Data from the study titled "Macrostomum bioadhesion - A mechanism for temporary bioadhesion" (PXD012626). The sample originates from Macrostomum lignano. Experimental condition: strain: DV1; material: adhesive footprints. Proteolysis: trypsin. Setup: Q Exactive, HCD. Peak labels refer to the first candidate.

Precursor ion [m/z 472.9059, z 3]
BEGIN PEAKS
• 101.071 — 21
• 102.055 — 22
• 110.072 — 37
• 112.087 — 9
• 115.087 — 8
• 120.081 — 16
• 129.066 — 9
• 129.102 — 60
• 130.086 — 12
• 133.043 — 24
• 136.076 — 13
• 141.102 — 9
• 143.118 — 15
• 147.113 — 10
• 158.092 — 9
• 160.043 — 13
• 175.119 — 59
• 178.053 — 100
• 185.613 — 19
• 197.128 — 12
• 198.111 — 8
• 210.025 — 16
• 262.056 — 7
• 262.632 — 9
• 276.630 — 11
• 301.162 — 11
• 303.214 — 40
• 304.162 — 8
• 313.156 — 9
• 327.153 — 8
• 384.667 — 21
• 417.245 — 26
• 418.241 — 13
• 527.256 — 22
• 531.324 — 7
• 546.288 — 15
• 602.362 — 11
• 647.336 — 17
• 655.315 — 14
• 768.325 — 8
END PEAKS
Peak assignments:
175.119 → y1
303.214 → y2
418.241 → y3
531.324 → y4
602.362 → y5
301.162 → b2
527.256 → b4
655.315 → b5
158.092 → y1-NH3
101.071 → imm(Q)
102.055 → imm(E)
112.087 → imm(R-NH3)
133.043 → imm(C(cam))
Possible sequences:
  [Carbamidomethyl]-RSPEQC[Carbamidomethyl]AIDKR: moderate
Observed mass: 1415.696 Da